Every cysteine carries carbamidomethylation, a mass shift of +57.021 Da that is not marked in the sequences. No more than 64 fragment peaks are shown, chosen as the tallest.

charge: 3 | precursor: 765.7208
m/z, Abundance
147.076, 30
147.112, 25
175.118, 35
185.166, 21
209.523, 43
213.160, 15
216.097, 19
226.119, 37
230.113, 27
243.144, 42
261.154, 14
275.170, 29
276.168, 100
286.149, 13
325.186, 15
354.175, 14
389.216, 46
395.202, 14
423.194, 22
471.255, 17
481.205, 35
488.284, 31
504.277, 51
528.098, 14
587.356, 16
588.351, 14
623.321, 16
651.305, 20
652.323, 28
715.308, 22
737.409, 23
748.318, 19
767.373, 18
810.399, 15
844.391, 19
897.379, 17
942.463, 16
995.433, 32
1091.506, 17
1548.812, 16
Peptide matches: {"TQGGSQSSYVLQTEELVVNKQ": "probable"}
PTMs: none; Chemical formula: C97H159N27O37; Theoretical neutral mass: 2294.1390 Da; Mass error: +0.7 ppm; Explained intensity: 31%; Cleavages seen: 7 of 20; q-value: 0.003; Protein's organism: Homo sapiens; Peptide ends: one end was not made by the enzyme; Residues whose order the peaks leave open: T1-Q2, G3-V10, L11-L16
Interpreted peaks: 147.076 y_1, 230.113 b_2, 275.170 y_2, 389.216 y_3, 471.255 y_4-NH3, 488.284 y_4, 504.277 int. YVLQ, 587.356 y_5, 715.308 b_8-H2O, 995.433 b_10, 1091.506 b_11-NH3

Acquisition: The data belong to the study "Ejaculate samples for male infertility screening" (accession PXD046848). Source species: Homo sapiens. Experimental condition: material: spermatozoa; clinical group: healthy normozoospermic fertile. The digesting enzyme was trypsin. The mass spectrometer used for acquisition was Q Exactive HF.